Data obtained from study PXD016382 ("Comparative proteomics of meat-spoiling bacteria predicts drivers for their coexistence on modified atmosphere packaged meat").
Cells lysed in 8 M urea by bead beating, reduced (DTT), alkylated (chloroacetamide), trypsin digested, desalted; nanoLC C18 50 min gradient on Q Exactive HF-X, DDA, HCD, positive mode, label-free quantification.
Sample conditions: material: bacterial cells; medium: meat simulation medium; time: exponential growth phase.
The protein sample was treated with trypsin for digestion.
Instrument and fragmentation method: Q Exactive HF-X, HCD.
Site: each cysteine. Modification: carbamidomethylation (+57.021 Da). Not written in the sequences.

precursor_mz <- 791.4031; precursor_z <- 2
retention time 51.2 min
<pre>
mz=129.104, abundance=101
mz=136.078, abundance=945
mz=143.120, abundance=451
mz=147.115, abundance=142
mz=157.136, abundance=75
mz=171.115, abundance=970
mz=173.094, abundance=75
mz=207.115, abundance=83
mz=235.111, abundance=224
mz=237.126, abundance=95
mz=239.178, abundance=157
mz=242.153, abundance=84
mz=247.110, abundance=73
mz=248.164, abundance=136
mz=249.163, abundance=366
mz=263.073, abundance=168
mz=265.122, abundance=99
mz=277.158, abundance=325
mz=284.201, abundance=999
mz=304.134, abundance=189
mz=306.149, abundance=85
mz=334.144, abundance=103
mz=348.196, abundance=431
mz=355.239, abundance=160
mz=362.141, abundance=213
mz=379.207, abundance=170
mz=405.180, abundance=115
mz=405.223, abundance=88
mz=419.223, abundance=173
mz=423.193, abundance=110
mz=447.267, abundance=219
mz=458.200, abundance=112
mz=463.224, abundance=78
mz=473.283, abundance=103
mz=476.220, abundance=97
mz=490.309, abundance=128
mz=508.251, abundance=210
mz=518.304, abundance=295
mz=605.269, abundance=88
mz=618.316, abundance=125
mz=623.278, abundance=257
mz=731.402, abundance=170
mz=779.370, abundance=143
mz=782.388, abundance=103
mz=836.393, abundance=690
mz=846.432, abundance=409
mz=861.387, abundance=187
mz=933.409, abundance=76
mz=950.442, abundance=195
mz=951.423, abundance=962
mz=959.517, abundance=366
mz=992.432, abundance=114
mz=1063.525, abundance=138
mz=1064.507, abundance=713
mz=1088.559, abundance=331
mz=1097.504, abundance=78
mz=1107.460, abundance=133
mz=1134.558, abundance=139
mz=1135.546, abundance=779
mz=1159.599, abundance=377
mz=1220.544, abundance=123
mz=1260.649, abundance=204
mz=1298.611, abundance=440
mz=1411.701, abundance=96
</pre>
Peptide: ASYTAEIDLNDLEK
Match probability: 90%
Chemical formula: C68H108N16O27
Monoisotopic mass: 1580.7570 Da
Error: +21.9 ppm
Intensity explained: 26%
Bond coverage: 8 of 13
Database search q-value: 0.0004
Protein: Glutamine--fructose-6-phosphate aminotransferase [isomerizing] (glmS, A0AAW9JYT9)
Residues: 234-247
Neutral mass: 1580.792 Da
Residues whose order the peaks leave open: A1-Y3, N10-E13
Marked peaks: y1-H2O+ at 129.10; imm(Y) at 136.08; y1+ at 147.12; b3-H2O+ at 304.13; b4-H2O+ at 405.18; b4+ at 423.19; b5-H2O+ at 476.22; b6-H2O+ at 605.27; y5+ at 618.32; b6+ at 623.28; y6+ at 731.40; parent-H2O++ at 782.39; y7+ at 846.43; y8+ at 959.52; y9+ at 1088.56; y10+ at 1159.60; y11+ at 1260.65